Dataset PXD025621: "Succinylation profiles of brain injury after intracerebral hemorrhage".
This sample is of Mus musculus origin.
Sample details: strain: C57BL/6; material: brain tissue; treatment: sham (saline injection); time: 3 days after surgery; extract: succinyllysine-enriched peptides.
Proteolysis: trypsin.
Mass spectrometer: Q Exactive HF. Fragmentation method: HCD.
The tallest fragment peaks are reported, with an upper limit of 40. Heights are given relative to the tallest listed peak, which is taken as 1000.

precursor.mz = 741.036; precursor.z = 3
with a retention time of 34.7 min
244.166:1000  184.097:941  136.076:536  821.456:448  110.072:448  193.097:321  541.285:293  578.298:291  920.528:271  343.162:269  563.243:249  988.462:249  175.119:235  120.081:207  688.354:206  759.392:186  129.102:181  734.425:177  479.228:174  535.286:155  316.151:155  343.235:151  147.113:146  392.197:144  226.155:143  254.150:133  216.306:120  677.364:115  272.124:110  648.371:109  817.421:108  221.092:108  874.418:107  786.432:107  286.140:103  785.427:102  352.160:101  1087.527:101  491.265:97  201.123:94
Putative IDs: {"ASLSK(+100.02)LGDVYVNDAFGTAHR": 0.90}
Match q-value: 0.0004 | Neutral mass: 2220.086 Da
Ion assignments:
ion	m/z
y1	175.119
y5	541.285
y6	688.354
y7	759.392
y8	874.418
y9	988.462
y10	1087.527
b3-H2O	254.150
a3	244.166
int. SL	201.123
int. GDV	272.124
int. LGD	286.140
int. SK(+100.02)	316.151
Imm-H	110.072
Imm-F	120.081
Imm-Y	136.076